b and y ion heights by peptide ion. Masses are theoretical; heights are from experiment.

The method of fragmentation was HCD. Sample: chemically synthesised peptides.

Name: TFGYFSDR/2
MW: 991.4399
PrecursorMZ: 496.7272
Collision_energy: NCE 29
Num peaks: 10
175.119 21 y1
249.123 28 b2
306.145 13 b3
344.158 3 y5++
377.178 7 y3
446.203 5 y7++
524.246 28 y4
687.310 15 y5
744.331 100 y6
891.400 4 y7

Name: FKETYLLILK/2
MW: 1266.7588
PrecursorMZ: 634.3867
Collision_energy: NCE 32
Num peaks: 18
147.113 28 y1
260.197 29 y2
276.171 43 b2
373.281 19 y3
405.213 23 b3
486.365 14 y4
506.261 2 b4
560.852 42 y9++
599.449 10 y5
669.324 2 b5
762.512 15 y6
782.408 7 b6
863.560 39 y7
895.492 15 b7
992.603 100 y8
1008.576 11 b8
1120.698 4 y9
1121.661 5 b9

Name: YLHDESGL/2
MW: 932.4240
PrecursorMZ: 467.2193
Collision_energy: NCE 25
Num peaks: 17
132.102 96 y1
189.123 77 y2
265.124 1 b4++
276.155 11 y3
277.155 3 b2
329.645 2 b5++
373.161 4 b6++
401.672 10 b7++
405.198 1 y4
414.214 16 b3
520.225 1 y5
529.241 13 b4
657.284 8 y6
658.283 26 b5
745.315 42 b6
770.368 4 y7
802.337 100 b7

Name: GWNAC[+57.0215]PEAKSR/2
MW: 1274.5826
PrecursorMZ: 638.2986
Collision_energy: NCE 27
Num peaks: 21
175.119 4 y1
244.108 32 b2
262.151 8 y2
344.193 1 y6++
358.151 24 b3
390.246 5 y3
424.208 9 y7++
429.188 26 b4
459.727 11 y8++
461.283 7 y4
516.748 45 y9++
589.219 12 b5
590.326 2 y5
609.788 7 y10++
687.378 100 y6
815.314 1 b7
847.409 49 y7
886.351 2 b8
918.446 32 y8
1032.489 25 y9
1101.478 1 b10

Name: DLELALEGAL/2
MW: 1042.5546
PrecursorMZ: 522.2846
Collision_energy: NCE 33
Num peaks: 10
132.102 100 y1
203.139 19 y2
229.118 33 b2
260.160 5 y3
358.161 37 b3
471.245 18 b4
542.282 39 b5
655.366 13 b6
784.409 4 b7
841.430 6 b8

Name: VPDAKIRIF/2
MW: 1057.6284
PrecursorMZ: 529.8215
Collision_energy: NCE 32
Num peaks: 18
166.086 31 y1
197.128 3 b2
279.170 1 y2
312.155 3 b3
338.729 1 y5++
374.247 10 y6++
383.193 3 b4
390.740 2 b7++
431.761 10 y7++
435.271 3 y3
447.282 1 b8++
480.287 100 y8++
511.287 1 b5
548.355 14 y4
676.450 8 y5
747.488 19 y6
862.515 25 y7
959.567 10 y8

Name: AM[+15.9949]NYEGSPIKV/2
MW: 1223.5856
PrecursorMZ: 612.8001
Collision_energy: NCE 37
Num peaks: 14
118.086 2 y1
219.080 53 b2
246.181 100 y2
333.123 29 b3
359.265 6 y3
456.318 54 y4
496.186 7 b4
543.350 9 y5
600.372 25 y6
625.229 2 b5
729.414 21 y7
769.282 1 b7
892.477 15 y8
1006.520 31 y9

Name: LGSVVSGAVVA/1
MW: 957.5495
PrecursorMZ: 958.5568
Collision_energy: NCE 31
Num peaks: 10
171.113 12 b2
189.123 12 y2
258.145 48 b3
357.213 64 b4
456.282 38 b5
543.314 12 b6
600.335 21 b7
671.372 100 b8
770.441 51 b9
869.509 6 b10

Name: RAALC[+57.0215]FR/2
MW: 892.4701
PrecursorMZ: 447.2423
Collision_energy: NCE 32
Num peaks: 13
175.119 75 y1
206.637 2 b4++
228.146 3 b2
286.652 6 b5++
299.183 10 b3
322.187 13 y2
412.267 61 b4
482.218 13 y3
572.297 67 b5
595.302 17 y4
666.339 56 y5
719.366 23 b6
737.376 100 y6

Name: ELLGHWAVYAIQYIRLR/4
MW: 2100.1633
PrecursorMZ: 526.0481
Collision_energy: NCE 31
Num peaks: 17
175.119 12 y1
243.134 2 b2
288.203 2 y2
399.236 2 y9+++
413.239 8 b4
424.759 11 y6++
481.301 26 y7++
516.819 66 y8++
563.651 14 y13+++
582.658 18 y14+++
598.351 100 y9++
620.353 28 y15+++
647.885 26 y10++
658.047 2 y16+++
683.404 29 y11++
776.443 43 y12++
873.484 2 y14++

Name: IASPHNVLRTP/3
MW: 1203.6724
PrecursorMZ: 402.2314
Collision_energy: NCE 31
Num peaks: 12
116.071 5 y1
185.128 14 b2
217.118 5 y2
373.219 10 y3
418.741 100 y7++
467.267 69 y8++
486.303 29 y4
510.783 10 y9++
546.301 17 y10++
699.415 99 y6
836.474 35 y7
933.526 10 y8

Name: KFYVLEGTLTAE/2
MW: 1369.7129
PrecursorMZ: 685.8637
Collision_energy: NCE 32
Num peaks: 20
148.060 100 y1
219.098 94 y2
276.171 6 b2
320.145 22 y3
390.718 4 b6++
419.229 4 b7++
433.229 5 y4
439.234 14 b3
469.753 6 b8++
538.302 31 b4
576.819 12 b10++
591.298 2 y6
651.386 32 b5
780.429 34 b6
833.425 2 y8
837.451 23 b7
938.498 69 b8
1051.582 37 b9
1152.630 25 b10
1223.667 6 b11